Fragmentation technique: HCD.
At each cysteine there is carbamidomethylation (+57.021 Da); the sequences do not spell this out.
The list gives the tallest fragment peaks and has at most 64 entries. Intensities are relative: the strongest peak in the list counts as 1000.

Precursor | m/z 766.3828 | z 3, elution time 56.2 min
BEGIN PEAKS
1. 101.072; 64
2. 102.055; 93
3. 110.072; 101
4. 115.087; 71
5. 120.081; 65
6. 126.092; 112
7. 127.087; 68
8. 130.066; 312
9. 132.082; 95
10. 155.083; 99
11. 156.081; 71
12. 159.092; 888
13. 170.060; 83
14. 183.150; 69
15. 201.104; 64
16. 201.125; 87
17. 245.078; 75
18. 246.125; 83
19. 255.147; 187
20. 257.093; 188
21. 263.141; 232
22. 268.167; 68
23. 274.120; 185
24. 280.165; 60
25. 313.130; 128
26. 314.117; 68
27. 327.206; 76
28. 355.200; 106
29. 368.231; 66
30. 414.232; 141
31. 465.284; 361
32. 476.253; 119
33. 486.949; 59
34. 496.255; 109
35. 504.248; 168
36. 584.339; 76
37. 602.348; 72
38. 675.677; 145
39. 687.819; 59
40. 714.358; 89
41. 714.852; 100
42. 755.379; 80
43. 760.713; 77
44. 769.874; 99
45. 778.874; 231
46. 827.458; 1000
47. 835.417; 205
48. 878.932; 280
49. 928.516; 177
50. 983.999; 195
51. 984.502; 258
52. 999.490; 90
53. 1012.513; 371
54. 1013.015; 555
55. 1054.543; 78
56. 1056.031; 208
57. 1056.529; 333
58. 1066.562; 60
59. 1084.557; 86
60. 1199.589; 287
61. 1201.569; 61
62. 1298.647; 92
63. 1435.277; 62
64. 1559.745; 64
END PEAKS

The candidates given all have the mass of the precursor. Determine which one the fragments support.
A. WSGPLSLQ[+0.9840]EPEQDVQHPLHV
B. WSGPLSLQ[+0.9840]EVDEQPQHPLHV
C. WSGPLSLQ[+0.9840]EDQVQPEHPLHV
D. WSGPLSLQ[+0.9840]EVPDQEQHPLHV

B, peptide WSGPLSLQ[+0.9840]EVDEQPQHPLHV.

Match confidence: very strong, 99%
Fragment matches: immonium Q at 101.072 | immonium E at 102.055 | immonium H at 110.072 | GP-CO internal at 127.087 | GP internal at 155.083 | immonium W at 159.092 | LS internal at 201.125 | DE internal at 245.078 | a2 at 246.125 | y2 at 255.147 | GPL internal at 268.167 | b2 at 274.120 | b3-H2O at 313.130 | SGPL internal at 355.200 | y3 at 368.231 | y7^2 at 414.232 | y4 at 465.284 | y5 at 602.348 | y12^2 at 714.358 | prec-NH3^3 at 760.713 | y13-H2O^2 at 769.874 | y13^2 at 778.874 | y7 at 827.458 | y14^2 at 835.417 | y15^2 at 878.932 | y17^2 at 983.999 | y17^2 M+1 at 984.502 | b9 at 999.490 | y18^2 at 1012.513 | y18^2 M+1 at 1013.015 | y19^2 at 1056.031 | y19^2 M+1 at 1056.529 | y9 at 1084.557 | y10 at 1199.589 | y11 at 1298.647